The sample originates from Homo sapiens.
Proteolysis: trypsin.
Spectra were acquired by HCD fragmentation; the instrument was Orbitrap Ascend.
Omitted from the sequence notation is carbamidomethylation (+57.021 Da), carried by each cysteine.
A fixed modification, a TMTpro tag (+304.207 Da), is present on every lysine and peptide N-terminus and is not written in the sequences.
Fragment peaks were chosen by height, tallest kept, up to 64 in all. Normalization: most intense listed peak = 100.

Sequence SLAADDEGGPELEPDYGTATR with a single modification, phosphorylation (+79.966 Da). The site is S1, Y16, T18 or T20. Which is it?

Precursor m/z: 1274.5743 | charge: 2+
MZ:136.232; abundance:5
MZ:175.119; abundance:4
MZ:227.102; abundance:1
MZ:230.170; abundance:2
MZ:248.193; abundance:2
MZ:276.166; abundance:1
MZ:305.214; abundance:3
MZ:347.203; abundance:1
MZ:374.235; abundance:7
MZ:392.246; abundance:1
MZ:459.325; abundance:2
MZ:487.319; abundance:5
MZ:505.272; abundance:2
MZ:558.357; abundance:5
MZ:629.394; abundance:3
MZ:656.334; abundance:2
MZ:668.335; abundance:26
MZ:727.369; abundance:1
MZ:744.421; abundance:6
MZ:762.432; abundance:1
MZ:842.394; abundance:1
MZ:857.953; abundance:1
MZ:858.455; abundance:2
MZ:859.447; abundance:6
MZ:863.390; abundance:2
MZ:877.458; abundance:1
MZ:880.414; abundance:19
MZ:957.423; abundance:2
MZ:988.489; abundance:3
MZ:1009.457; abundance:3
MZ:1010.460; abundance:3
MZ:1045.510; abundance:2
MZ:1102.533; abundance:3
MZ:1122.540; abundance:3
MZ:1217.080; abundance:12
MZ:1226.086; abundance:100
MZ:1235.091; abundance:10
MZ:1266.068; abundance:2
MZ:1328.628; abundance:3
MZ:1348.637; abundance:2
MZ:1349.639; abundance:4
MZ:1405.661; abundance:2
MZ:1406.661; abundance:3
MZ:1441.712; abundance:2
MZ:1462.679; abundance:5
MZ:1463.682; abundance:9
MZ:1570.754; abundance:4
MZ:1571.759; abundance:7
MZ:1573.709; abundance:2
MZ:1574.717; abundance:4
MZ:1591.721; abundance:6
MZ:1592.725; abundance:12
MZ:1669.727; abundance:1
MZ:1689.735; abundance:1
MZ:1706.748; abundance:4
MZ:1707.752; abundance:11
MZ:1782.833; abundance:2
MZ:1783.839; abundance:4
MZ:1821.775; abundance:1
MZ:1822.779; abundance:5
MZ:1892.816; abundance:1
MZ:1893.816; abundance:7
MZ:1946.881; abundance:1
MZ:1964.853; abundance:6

The modification lies on S1, hence S(+79.97)LAADDEGGPELEPDYGTATR. On the basis of y6+ at 668.335, y8+ at 880.414 and y15+ at 1591.721, the site that fits is S1, not Y16. y6+ at 668.335, y8+ at 880.414 and y15+ at 1591.721 can be matched with the modification on S1, but not with it on T18. With the modification on S1 there is a fit to y6+ at 668.335, y8+ at 880.414 and y15+ at 1591.721; with it on T20 there is not.

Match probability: 99%
Annotation:
* 175.12 = y1+
* 276.17 = y2+
* 305.21 = cleaved tag
* 347.20 = y3+
* 487.32 = b2-H3PO4+
* 505.27 = y5+
* 558.36 = b3-H3PO4+
* 629.39 = b4-H3PO4+
* 656.33 = b3+
* 668.34 = y6+
* 727.37 = b4+
* 744.42 = b5-H3PO4+
* 842.39 = b5+
* 859.45 = b6-H3PO4+
* 863.39 = y8-NH3+
* 880.41 = y8+
* 957.42 = b6+
* 988.49 = b7-H3PO4+
* 1009.46 = y9+
* 1010.46 = y9+ isotope
* 1045.51 = b8-H3PO4+
* 1102.53 = b9-H3PO4+
* 1122.54 = y10+
* 1266.07 = p-NH3++
* 1328.63 = b11-H3PO4+
* 1348.64 = y12+
* 1405.66 = y13+
* 1406.66 = y13+ isotope
* 1441.71 = b12-H3PO4+
* 1462.68 = y14+
* 1463.68 = y14+ isotope
* 1570.75 = b13-H3PO4+
* 1571.76 = b13-H3PO4+ isotope
* 1573.71 = y15-H2O+
* 1591.72 = y15+
* 1689.74 = y16-NH3+
* 1706.75 = y16+
* 1782.83 = b15-H3PO4+
* 1821.78 = y17+
* 1892.82 = y18+